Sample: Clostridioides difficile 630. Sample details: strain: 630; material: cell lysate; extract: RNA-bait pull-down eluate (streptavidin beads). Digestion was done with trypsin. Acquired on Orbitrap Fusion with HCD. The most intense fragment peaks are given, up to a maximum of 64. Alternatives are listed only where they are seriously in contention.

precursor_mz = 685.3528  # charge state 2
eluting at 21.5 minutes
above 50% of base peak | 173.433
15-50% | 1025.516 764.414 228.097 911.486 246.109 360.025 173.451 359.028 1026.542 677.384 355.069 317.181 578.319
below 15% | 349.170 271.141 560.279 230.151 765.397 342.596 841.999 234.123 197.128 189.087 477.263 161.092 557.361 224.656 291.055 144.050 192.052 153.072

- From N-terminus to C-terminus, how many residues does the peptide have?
  Length: 13 residues.

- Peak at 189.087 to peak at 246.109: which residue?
  Subtraction gives 57.022, which matches the residue mass of glycine (G) (57.021).

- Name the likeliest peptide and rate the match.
  TSGVNFSVTKSDK
ID confidence: 99%

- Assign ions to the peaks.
  161.092: a_2; 189.087: b_2; 228.097: b_3-H2O; 246.109: b_3; 271.141: GVN internal; 317.181: TKS internal; 349.170: y_3; 477.263: y_4; 578.319: y_5; 677.384: y_6; 764.414: y_7; 911.486: y_8; 1025.516: y_9